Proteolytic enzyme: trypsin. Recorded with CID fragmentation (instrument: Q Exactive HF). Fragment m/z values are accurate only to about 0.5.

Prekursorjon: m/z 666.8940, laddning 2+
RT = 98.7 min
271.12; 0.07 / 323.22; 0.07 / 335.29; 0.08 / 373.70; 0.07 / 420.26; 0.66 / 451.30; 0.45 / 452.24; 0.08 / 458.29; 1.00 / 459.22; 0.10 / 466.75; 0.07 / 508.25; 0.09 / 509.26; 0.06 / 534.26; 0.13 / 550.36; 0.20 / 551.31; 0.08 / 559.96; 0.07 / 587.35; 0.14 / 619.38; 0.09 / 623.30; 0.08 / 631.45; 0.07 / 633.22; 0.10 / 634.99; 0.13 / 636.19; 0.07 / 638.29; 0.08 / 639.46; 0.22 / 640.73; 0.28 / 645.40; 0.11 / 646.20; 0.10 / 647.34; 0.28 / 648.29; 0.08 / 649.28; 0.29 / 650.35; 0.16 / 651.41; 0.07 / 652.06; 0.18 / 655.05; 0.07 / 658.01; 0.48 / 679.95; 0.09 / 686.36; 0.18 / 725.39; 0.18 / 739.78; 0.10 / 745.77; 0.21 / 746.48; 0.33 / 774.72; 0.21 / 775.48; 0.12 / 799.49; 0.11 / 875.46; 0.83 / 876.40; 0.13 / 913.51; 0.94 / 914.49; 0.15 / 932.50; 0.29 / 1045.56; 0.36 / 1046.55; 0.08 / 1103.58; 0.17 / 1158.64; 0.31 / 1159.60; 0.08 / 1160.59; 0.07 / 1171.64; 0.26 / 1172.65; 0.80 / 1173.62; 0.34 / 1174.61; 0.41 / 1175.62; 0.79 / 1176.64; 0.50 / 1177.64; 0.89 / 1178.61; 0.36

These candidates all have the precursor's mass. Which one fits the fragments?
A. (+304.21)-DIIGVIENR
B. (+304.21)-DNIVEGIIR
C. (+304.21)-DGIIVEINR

B fits best. Matched b and y fragment ions: 4 for A, 13 for B and 3 for C.

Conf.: 0.99
Assigned peaks:
ion	m/z
y4	458.29
y5	587.35
y6	686.36
y7	799.49
y8	913.51
b1	420.26
b2	534.26
b3	647.34
b4	746.48
b5	875.46
b6	932.50
b7	1045.56
b8	1158.64
y2-NH3	271.12
a3	619.38
precursor-H2O++	658.01
y4 isotope	459.22
b3 isotope	648.29
b5 isotope	876.40
b7 isotope	1046.55
b8 isotope	1159.60